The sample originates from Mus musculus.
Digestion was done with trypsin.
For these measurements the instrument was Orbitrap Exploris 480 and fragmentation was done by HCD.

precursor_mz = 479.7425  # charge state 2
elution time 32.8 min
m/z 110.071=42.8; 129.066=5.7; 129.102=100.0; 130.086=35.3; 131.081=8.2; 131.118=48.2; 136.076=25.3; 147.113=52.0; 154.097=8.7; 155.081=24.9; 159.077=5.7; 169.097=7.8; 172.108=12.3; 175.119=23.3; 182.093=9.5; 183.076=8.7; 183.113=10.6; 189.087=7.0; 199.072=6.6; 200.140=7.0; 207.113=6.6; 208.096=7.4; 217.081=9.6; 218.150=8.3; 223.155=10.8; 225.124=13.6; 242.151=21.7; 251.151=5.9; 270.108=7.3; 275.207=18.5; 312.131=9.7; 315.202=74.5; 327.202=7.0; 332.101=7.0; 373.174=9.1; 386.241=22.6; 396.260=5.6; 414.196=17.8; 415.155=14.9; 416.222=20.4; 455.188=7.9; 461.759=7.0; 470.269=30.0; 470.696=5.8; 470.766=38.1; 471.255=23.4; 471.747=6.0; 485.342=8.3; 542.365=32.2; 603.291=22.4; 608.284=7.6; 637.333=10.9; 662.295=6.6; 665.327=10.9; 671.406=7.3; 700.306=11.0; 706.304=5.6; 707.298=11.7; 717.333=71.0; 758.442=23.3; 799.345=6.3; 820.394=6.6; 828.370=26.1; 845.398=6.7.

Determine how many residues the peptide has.
Peptide length = 9 residues.

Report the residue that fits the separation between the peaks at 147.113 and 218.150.
A residue mass of 71.037, that of alanine (A), matches the observed gap of 71.037.

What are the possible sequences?
LQNGC[Carbamidomethyl]APAK - firm, 99%

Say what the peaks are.
y1-H2O at 129.102, y1-NH3 at 130.086, y1 at 147.113, y2-H2O at 200.140, y2 at 218.150, b2-NH3 at 225.124, b2 at 242.151, y3 at 315.202, internal-NGC[Carbamidomethyl] at 332.101, y4 at 386.241, y6 at 603.291, y7-NH3 at 700.306, y7 at 717.333, y8-NH3 at 828.370, y8 at 845.398

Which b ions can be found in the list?
b2.

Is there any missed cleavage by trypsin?
No, none.

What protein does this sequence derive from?
Ubiquitin carboxyl-terminal hydrolase 36 (Usp36, B1AQJ2), residues 499 to 507.

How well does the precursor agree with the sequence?
Theoretical m/z = 479.7424, thus error = +0.3 ppm.